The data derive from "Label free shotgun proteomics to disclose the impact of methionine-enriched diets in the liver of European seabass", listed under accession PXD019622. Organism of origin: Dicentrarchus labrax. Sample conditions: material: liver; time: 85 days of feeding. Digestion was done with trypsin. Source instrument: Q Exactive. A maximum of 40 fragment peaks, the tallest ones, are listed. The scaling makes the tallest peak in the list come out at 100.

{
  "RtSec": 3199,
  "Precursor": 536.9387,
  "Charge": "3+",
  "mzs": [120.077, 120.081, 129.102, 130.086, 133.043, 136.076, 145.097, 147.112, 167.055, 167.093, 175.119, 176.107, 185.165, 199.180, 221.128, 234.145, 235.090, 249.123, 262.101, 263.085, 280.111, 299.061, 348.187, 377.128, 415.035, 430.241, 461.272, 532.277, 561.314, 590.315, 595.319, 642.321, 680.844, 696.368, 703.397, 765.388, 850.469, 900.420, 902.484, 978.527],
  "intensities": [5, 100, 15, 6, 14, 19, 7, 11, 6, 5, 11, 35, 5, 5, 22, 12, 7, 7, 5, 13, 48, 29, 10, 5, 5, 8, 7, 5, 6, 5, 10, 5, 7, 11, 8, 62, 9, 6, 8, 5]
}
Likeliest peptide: FTSTGHQFIEINSK
Match confidence: possible
Alternatives: FTSTGHQFLEINSK (possible)
I/L variants: identical fragment masses.
Measured neutral mass: 1607.794 Da
Explained peaks, taking the likeliest candidate:
- 147.112: y1
- 234.145: y2
- 348.187: y3
- 461.272: y4
- 590.315: y5
- 703.397: y6
- 850.469: y7
- 978.527: y8
- 680.844: y12(2+)
- 249.123: b2
- 129.102: y1-18
- 130.086: y1-17
- 221.128: a2
- 120.081: F immonium